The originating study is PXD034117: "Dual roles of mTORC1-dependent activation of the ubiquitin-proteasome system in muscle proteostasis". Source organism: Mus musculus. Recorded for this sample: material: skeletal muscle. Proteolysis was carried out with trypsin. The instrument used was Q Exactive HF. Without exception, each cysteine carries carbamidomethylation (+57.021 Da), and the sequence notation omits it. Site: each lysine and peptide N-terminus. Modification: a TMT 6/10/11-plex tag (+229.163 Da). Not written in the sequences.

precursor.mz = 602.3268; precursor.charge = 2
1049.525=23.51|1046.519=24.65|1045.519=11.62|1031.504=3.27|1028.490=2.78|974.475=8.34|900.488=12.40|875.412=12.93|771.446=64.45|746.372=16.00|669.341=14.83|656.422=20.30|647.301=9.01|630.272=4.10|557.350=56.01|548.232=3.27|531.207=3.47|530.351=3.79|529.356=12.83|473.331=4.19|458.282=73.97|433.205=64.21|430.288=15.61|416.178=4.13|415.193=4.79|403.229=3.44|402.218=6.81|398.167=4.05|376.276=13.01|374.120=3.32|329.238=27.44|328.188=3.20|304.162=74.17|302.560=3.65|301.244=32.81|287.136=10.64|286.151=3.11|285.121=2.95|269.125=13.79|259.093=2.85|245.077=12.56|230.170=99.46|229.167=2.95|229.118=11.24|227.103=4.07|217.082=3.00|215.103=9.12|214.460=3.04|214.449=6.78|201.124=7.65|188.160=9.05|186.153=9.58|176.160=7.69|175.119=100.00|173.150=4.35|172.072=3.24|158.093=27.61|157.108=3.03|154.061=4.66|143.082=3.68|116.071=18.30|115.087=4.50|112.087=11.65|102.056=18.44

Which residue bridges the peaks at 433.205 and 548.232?
Delta = 115.027; match: aspartate (D) (residue mass 115.027).

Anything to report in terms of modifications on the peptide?
No modification to report.

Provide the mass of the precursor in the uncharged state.
The value is 1202.639 Da, the product of (m/z − 1.00728) and 2.

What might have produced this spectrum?
VEVVDEER
Conf.: 0.99

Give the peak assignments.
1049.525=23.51 none|1046.519=24.65 none|1045.519=11.62 none|1031.504=3.27 none|1028.490=2.78 none|974.475=8.34 none|900.488=12.40 b6|875.412=12.93 y7|771.446=64.45 b5|746.372=16.00 y6|669.341=14.83 none|656.422=20.30 b4|647.301=9.01 y5|630.272=4.10 y5-NH3|557.350=56.01 b3|548.232=3.27 y4|531.207=3.47 y4-NH3|530.351=3.79 none|529.356=12.83 a3|473.331=4.19 none|458.282=73.97 b2|433.205=64.21 y3|430.288=15.61 a2|416.178=4.13 y3-NH3|415.193=4.79 y3-H2O|403.229=3.44 none|402.218=6.81 none|398.167=4.05 none|376.276=13.01 none|374.120=3.32 internal DEE|329.238=27.44 b1|328.188=3.20 internal EVV|304.162=74.17 y2|302.560=3.65 none|301.244=32.81 a1|287.136=10.64 y2-NH3|286.151=3.11 y2-H2O|285.121=2.95 none|269.125=13.79 none|259.093=2.85 internal EE|245.077=12.56 internal DE|230.170=99.46 cleaved tag|229.167=2.95 none|229.118=11.24 internal EV|227.103=4.07 none|217.082=3.00 internal DE-CO|215.103=9.12 internal VD|214.460=3.04 none|214.449=6.78 none|201.124=7.65 internal EV-CO|188.160=9.05 none|186.153=9.58 none|176.160=7.69 none|175.119=100.00 y1|173.150=4.35 none|172.072=3.24 none|158.093=27.61 y1-NH3|157.108=3.03 y1-H2O|154.061=4.66 none|143.082=3.68 none|116.071=18.30 none|115.087=4.50 none|112.087=11.65 R-NH3 immonium|102.056=18.44 E immonium

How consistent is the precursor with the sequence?
The error is +3.7 ppm relative to the theoretical m/z of 602.3246.

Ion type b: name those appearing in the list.
b1, b2, b3, b4, b5 and b6.